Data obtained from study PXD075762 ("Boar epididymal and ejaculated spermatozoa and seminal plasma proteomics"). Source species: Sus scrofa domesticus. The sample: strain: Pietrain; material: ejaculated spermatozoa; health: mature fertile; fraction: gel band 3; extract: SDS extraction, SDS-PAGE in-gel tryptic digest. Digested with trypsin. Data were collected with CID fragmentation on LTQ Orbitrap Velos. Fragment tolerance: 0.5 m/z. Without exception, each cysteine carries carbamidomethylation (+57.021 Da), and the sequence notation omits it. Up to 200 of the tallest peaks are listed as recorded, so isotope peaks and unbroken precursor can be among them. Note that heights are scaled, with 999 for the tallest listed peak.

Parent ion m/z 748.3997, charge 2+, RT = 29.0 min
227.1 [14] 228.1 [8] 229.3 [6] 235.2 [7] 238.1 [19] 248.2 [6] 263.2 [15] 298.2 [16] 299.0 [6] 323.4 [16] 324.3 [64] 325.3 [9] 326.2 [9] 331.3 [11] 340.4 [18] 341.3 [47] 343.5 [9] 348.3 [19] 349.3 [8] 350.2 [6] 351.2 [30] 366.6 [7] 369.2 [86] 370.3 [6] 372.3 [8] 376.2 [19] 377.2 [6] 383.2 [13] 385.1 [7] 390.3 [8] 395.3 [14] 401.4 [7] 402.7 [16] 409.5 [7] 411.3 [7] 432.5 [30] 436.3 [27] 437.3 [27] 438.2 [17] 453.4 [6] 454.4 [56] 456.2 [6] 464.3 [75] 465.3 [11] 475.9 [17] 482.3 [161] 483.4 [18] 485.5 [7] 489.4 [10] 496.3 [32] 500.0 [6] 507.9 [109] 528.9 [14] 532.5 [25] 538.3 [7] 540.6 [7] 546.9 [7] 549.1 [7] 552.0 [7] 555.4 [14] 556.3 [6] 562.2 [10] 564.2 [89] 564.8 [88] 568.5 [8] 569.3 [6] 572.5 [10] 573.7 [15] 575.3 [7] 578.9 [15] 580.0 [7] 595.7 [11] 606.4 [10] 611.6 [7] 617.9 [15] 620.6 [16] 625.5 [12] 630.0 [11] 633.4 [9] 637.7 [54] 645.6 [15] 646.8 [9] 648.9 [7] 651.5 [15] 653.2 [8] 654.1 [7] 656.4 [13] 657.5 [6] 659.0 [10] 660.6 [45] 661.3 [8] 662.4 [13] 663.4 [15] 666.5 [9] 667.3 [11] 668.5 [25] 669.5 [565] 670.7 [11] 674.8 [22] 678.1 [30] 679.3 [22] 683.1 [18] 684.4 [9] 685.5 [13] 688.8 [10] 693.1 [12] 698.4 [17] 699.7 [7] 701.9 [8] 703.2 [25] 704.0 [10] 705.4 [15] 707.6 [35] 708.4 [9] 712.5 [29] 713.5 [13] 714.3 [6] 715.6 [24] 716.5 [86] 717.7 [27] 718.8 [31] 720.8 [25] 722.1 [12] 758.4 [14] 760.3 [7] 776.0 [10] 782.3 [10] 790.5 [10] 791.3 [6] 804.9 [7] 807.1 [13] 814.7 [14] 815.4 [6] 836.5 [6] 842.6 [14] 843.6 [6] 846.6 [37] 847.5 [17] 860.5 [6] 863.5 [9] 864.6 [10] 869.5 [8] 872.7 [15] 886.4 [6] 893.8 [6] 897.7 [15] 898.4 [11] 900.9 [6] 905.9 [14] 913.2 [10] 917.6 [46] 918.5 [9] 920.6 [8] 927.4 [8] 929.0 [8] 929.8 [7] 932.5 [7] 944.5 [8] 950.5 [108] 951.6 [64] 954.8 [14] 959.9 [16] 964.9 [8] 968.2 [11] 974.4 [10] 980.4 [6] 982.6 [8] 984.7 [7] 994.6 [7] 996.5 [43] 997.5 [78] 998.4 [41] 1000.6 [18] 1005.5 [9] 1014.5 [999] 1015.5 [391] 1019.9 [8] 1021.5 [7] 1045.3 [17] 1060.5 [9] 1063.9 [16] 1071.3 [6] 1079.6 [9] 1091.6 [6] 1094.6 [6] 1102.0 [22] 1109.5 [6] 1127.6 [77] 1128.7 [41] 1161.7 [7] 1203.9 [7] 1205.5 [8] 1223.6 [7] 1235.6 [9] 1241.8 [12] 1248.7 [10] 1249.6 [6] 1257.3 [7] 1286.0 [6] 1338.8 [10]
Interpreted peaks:
y4	496.3
y7 +NHV	846.6
y8 +A	917.6
y9 +P	1014.5
y9++	507.9
y10 +L	1127.6
y10++	564.2
y12++ +PL	669.5
b4	369.2
b5 +L	482.3
y9-H2O	996.5
y9-NH3	997.5
b4-H2O	351.2
b5-H2O	464.3
a4	341.3
a5	454.4
b4 isotope	370.3
b5-H2O isotope	465.3
b5 isotope	483.4
y7 isotope	847.5
y8 isotope	918.5
y9-NH3 isotope	998.4
y9 isotope	1015.5
y10 isotope	1128.7
Putative peptide: ASPLLPANHVTM[+15.9949]TK
Confidence in the match: high, 99%
Monoisotopic mass: 1494.7864 Da; Error: -1.1 ppm; Bond coverage: 6 of 13; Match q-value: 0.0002; Protein: Isoleucine--tRNA ligase, mitochondrial (IARS2, A0A0B8RZH4); Location: 301-314; Species: Sus scrofa; Residues the ladder does not order: A1-S2, P3-L4, N8-V10, T11-K14